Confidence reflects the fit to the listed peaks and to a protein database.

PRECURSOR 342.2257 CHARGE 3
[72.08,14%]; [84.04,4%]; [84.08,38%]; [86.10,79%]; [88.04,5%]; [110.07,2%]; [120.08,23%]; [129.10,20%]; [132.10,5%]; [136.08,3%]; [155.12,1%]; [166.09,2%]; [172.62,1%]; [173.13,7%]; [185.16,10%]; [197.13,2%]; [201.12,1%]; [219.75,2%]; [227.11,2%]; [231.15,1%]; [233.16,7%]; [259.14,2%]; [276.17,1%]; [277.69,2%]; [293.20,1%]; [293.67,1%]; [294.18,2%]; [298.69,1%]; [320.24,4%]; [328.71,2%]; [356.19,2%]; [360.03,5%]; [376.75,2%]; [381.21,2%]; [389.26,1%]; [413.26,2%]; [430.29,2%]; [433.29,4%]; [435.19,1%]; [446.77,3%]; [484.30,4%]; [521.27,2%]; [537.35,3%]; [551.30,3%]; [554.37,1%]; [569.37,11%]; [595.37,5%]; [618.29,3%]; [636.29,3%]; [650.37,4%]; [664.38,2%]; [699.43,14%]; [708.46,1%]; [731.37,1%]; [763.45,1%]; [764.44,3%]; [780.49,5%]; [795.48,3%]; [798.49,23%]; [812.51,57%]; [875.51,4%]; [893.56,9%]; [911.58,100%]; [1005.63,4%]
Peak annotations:
- 132.10: y1
- 569.37: y5
- 812.51: y7
- 911.58: y8
- 780.49: b7
- 893.56: b8
- 708.46: y6-NH3
- 795.48: y7-NH3
- 763.45: b7-NH3
- 185.16: a2
- 72.08: immonium V
- 86.10: immonium L/I
Best hit: LVSRPRALL, firm, 98%
Modifications: none
Chemical formula: C46H85N15O11
Calculated mass: 1023.6553 Da
Error: -0.0 ppm
Bonds covered: 5 of 8
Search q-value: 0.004
Organism: Homo sapiens
Observed mass: 1023.655 Da

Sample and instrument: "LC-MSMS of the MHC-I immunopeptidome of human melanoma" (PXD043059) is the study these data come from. The sample under study is from Homo sapiens. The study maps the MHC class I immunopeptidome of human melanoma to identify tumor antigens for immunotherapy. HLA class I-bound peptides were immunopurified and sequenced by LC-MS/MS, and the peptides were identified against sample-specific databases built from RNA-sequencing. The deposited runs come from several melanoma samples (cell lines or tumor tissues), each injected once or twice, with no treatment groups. No enzymatic digestion preceded the measurement of these peptides. Run on orbitrap.